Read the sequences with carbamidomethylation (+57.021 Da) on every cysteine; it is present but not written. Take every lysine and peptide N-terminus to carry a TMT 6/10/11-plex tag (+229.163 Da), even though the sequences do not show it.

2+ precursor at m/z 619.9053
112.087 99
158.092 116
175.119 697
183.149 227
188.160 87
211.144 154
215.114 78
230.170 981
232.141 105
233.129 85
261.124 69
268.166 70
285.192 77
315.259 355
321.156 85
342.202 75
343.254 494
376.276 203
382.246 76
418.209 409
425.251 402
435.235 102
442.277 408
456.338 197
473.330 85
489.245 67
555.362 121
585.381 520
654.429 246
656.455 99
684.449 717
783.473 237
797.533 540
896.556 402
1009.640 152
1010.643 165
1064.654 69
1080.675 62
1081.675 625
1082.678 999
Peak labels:
230.170 cleaved tag
684.449 b4
175.119 y1
797.533 b5
585.381 b3
343.254 b1
442.277 y4
425.251 y4-NH3
896.556 y8
315.259 a1
654.429 y6
783.473 y7
183.149 int. IP-CO
456.338 b2
211.144 int. IP
555.362 y5
158.092 y1-NH3
232.141 y2
112.087 imm. R-NH3
656.455 a4
215.114 y2-NH3
342.202 int. LEV
268.166 int. PLG
Shortlist:
- LLEVIPLGR (confidence 0.99)
Mods: only the fixed ones
Matched intensity: 68%
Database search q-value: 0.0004
From protein: 3-oxoacyl-[acyl-carrier-protein] reductase (Synpcc7942_0684, Q31QF3)
Precursor neutral mass: 1237.796 Da

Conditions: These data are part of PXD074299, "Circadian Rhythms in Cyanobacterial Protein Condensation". The sample under study is from Synechococcus elongatus PCC 7942 = FACHB-805. Sample details: strain: PCC 7942; time: dusk; extract: insoluble pellet fraction. Proteins were cut into peptides with trypsin. Fragmentation: HCD; instrument: Orbitrap Fusion Lumos.